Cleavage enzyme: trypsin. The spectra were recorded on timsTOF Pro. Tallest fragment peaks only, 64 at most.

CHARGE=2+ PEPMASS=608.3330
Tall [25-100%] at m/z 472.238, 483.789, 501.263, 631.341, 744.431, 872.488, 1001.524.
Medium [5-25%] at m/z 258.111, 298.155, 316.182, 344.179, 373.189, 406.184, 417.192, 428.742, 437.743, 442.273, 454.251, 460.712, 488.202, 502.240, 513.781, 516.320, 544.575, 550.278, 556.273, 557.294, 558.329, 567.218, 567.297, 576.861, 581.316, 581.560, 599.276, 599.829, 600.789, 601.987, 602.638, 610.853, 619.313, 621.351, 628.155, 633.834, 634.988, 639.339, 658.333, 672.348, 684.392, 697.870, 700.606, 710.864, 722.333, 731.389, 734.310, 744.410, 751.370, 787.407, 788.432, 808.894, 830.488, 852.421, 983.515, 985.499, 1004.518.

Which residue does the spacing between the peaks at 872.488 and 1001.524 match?
Gap: 129.036 | Match: glutamate (E) | Residue mass: 129.043

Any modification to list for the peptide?
Yes: deamidation on Q9.

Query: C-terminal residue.
Arginine, symbol R.

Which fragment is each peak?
{"631.341": "y5", "1001.524": "y8", "472.238": "b4", "872.488": "y7", "501.263": "y8++", "744.431": "y6", "516.320": "y4", "258.111": "internal EQ", "344.179": "b3", "599.829": "parent-NH3++", "316.182": "a3", "983.515": "y8-H2O"}

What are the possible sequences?
TLEQIDVIQ[Deamidated]R
Est. probability: 95%

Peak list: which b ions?
b3 and b4.

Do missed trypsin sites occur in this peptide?
Missed sites: 0.

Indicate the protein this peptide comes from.
Dipeptidase 1 (DPEP1, Q3SZM7), residues 98 to 107.